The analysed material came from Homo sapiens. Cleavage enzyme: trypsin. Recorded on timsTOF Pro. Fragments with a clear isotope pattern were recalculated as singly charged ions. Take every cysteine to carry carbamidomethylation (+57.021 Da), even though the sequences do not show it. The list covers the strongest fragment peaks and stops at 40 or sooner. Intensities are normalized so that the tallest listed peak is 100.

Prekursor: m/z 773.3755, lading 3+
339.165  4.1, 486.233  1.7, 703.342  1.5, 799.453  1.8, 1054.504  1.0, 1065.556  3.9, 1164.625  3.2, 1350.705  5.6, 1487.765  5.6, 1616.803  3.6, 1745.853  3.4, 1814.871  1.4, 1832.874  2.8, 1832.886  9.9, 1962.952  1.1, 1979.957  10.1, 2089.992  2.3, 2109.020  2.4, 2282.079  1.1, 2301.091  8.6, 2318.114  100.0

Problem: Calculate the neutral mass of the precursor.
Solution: That works out to 2317.105 Da: (m/z − 1.00728) × 3.

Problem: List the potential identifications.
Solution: (pyro)-QVQFSEEHWVHESGRPVQR
Confidence in the match: 99%

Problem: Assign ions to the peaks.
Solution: 799.453 y7; 1065.556 y9; 1164.625 y10; 1350.705 y11; 1487.765 y12; 1616.803 y13; 1745.853 y14; 1832.874 y15; 1979.957 y16; 1054.504 y17 2+; 703.342 y17 3+; 339.165 b3; 486.233 b4; 1814.871 y15-H2O; 1962.952 y16-NH3; 2089.992 y17-H2O; 2318.114 precursor